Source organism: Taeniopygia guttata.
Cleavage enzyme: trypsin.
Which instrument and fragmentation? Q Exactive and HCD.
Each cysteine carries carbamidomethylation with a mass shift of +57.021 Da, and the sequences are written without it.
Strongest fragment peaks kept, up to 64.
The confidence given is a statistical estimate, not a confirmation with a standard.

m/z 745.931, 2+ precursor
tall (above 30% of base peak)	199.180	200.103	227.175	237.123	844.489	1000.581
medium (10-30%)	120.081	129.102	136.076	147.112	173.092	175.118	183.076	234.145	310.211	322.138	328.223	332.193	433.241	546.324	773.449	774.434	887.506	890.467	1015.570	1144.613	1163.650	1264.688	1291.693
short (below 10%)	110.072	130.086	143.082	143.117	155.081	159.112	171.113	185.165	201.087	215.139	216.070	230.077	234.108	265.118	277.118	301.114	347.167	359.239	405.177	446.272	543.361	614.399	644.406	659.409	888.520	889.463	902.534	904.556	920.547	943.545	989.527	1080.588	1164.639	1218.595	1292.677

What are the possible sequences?
LITYGVANLLTGQK [99%]

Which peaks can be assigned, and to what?
y1-H2O	129.10
y1-NH3	130.09
immonium Y	136.08
int(VA-CO)	143.12
y1	147.11
int(VA)	171.11
a2	199.18
int(IT)	215.14
b2	227.18
int(TY-CO)	237.12
int(TY)	265.12
b3-H2O	310.21
int(TYG)	322.14
b3	328.22
y3	332.19
y4	433.24
y5	546.32
y6	659.41
y7	773.45
y8	844.49
y10	1000.58
y11	1163.65
y12	1264.69
Looks chimeric with: AQFEQLCAALLAR [z=2] - y1 175.12, b2 200.10, y3 359.24, y5 543.36, y6 614.40, y7 774.43, y9 1015.57, y10 1144.61